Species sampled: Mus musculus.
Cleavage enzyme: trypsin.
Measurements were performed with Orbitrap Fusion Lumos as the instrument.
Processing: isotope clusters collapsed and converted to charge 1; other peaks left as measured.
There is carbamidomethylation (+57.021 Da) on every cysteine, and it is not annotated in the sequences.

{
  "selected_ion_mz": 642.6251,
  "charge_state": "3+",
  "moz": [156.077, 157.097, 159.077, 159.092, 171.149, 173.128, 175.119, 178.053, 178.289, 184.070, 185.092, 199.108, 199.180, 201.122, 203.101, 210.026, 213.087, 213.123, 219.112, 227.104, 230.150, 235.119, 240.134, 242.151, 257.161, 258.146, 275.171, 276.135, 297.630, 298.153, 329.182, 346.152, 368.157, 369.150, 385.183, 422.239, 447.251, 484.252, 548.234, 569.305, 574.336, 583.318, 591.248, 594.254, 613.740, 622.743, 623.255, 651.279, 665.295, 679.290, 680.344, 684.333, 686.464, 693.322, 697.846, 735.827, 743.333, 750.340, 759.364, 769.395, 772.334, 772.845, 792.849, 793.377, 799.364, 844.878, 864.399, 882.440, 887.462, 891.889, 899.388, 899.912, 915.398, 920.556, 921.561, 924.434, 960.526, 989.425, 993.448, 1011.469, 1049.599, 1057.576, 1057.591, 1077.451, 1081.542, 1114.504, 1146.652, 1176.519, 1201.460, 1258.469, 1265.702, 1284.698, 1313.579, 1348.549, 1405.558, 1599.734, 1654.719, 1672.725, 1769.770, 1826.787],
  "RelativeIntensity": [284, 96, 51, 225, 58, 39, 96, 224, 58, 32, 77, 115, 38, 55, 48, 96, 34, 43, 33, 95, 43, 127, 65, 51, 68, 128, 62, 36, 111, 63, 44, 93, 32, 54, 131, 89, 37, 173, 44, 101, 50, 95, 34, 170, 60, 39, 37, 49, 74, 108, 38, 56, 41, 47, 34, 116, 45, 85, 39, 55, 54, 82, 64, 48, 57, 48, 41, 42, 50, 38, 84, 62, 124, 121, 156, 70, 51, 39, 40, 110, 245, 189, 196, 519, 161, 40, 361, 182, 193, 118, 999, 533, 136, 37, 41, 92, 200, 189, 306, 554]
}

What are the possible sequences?
VGPETEHVYDDDFFQK, high

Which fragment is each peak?
1826.79: y15+
1077.45: y8+
1769.77: y14+
1672.73: y13+
1176.52: y9+
594.25: int(PETEH)
1313.58: y10+
258.15: y2-NH3+
569.31: y4+
157.10: b2+
422.24: y3+
750.34: b7+
257.16: y2-H2O+
275.17: y2+
799.36: y6+
684.33: y5+
772.33: y12++
693.32: int(PETEHV)
368.16: int(TEH)

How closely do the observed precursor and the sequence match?
Computed m/z 642.6233, giving +2.9 ppm error.